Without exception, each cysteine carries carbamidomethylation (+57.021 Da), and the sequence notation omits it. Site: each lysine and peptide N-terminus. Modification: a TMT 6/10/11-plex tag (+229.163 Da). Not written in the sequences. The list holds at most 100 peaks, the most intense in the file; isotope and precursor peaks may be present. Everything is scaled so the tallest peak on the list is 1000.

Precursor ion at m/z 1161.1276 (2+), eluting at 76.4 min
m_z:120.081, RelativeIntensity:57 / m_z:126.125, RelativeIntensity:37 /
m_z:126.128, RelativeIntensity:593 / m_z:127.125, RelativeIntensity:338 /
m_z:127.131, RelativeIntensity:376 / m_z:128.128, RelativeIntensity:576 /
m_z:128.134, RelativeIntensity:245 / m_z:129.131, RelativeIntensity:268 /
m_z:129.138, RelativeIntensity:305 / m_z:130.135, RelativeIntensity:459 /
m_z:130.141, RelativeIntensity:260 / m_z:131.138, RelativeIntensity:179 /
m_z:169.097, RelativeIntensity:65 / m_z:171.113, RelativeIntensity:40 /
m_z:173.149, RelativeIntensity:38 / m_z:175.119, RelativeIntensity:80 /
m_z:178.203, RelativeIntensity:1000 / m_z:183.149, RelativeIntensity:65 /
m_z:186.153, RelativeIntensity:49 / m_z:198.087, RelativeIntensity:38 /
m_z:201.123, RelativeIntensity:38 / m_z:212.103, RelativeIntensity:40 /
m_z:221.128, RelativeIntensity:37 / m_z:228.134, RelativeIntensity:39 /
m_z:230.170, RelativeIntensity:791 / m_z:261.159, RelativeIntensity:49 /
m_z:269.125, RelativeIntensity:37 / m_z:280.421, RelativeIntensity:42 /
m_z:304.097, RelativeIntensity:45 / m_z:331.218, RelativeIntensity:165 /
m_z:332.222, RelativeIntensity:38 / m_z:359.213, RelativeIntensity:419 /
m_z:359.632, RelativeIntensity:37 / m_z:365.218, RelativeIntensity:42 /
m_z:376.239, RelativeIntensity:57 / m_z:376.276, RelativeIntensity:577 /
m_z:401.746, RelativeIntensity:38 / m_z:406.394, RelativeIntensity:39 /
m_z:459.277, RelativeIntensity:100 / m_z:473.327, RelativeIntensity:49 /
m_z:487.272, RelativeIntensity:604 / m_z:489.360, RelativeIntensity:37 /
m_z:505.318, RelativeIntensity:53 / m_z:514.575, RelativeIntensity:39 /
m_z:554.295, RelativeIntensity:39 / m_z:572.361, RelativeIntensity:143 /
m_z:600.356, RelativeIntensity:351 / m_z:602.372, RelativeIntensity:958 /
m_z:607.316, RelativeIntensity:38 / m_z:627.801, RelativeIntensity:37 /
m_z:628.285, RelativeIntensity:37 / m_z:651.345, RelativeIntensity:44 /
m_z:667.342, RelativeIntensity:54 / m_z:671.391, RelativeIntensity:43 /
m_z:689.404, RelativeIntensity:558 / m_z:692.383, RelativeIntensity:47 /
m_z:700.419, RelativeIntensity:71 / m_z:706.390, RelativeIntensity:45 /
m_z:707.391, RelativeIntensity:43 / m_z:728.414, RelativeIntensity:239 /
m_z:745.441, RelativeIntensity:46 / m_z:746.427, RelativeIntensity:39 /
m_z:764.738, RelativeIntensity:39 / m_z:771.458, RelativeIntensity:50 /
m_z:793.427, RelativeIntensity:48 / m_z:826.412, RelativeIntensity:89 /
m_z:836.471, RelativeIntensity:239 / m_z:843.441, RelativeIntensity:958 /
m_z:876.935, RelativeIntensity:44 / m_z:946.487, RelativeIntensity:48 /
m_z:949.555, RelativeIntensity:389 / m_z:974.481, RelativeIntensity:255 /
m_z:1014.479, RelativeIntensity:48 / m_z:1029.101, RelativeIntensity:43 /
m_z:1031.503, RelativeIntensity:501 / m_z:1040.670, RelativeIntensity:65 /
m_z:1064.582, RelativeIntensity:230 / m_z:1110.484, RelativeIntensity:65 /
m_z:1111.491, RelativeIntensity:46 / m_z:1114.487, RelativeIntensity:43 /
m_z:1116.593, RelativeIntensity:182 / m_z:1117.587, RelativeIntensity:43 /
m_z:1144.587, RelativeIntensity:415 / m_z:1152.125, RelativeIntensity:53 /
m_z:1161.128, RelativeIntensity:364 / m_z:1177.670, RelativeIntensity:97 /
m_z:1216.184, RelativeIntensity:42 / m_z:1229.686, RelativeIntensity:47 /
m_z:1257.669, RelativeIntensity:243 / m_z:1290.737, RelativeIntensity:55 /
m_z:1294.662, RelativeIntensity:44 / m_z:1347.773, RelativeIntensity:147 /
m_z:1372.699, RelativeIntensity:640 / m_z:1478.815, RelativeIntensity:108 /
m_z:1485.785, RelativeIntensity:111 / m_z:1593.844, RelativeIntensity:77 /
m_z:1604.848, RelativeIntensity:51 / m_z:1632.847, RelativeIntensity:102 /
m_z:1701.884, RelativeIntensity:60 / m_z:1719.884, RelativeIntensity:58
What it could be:
  EQLQDMGLIDLFSPEK: firm
Chemical formula: C98[13C]8H171N21[15N]2O32S
Mass error: +0.7 ppm
Cleavages seen: 15 of 15
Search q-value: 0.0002
Source protein: Antithrombin-III (Serpinc1, P32261)
Species: Mus musculus
Measured neutral mass: 2320.241 Da
Stretches of unproven order: none
Fragment matches: y1 at 376.276, y2 at 505.318, y3 at 602.372, y4 at 689.404, y5 at 836.471, y6 at 949.555, y7 at 1064.582, y8 at 1177.670, y10 at 1347.773, y11 at 1478.815, y12 at 1593.844, b1 at 359.213, b2 at 487.272, b3 at 600.356, b4 at 728.414, b5 at 843.441, b6 at 974.481, b7 at 1031.503, b8 at 1144.587, b9 at 1257.669, b10 at 1372.699, b11 at 1485.785, b12 at 1632.847, b13 at 1719.884, y4-H2O at 671.391, b5-NH3 at 826.412, b7-NH3 at 1014.479, b13-H2O at 1701.884, a1 at 331.218, a2 at 459.277, a3 at 572.361, a4 at 700.419, a6 at 946.487, a8 at 1116.593, a12 at 1604.848, precursor-H2O²⁺ at 1152.125, precursor²⁺ at 1161.128, int(GL) at 171.113, int(LF) at 261.159, int(DMG) at 304.097, F immonium at 120.081, intact tag at 230.170, tag reporter at 126.125, tag reporter at 126.128, tag reporter at 127.125, tag reporter at 127.131, tag reporter at 128.128, tag reporter at 128.134, tag reporter at 129.131, tag reporter at 129.138, tag reporter at 130.135, tag reporter at 130.141, tag reporter at 131.138, a1 M+1 at 332.222, a8 M+1 at 1117.587

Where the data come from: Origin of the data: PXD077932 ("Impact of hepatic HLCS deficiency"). Sample source (organism): Mus musculus. Sample conditions: run type: fraction series; material: liver; genotype: Hlcs floxed; time: 24 h fasted; tmt mix: eGFP-injected control and iCre-injected Hlcs liver knockout; fraction: 6. The digestion used trypsin. Fragmentation by HCD; spectra measured on Orbitrap Fusion Lumos.